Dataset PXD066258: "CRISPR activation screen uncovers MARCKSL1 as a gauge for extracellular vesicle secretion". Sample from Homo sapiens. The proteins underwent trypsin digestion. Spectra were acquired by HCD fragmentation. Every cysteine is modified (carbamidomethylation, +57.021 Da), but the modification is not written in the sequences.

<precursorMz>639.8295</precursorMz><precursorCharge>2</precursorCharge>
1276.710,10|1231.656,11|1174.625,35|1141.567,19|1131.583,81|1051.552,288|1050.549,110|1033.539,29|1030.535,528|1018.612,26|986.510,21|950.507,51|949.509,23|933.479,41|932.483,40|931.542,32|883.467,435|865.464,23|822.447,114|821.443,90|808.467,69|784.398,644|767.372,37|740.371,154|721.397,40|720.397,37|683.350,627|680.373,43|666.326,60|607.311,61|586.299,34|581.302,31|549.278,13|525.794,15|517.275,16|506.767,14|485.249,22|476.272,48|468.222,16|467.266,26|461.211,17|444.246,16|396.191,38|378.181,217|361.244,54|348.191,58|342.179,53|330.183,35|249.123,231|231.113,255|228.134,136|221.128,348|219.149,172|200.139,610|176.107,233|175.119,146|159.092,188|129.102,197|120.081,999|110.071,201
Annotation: 175.119 -> y1, 485.249 -> y3, 586.299 -> y4, 683.350 -> y5, 342.179 -> y5^2+, 784.398 -> y6, 883.467 -> y7, 1030.535 -> y8, 1131.583 -> y9, 249.123 -> b2, 396.191 -> b3, 468.222 -> y3-NH3, 666.326 -> y5-NH3, 767.372 -> y6-NH3, 865.464 -> y7-H2O, 506.767 -> y8-H2O^2+, 231.113 -> b2-H2O, 378.181 -> b3-H2O, 221.128 -> a2, 330.183 -> int TFV-H2O, 348.191 -> int TFV, 120.081 -> imm F
Likeliest peptide: FTFVTPTFYR - near certain
Modifications: none; Elemental formula: C64H87N13O15; Precursor error: -0.0 ppm; Protein: Plexin-A1 (PLXNA1, Q9UIW2); Position in protein: 956-965; Protein's organism: Homo sapiens; Order not shown by the fragments: F8-Y9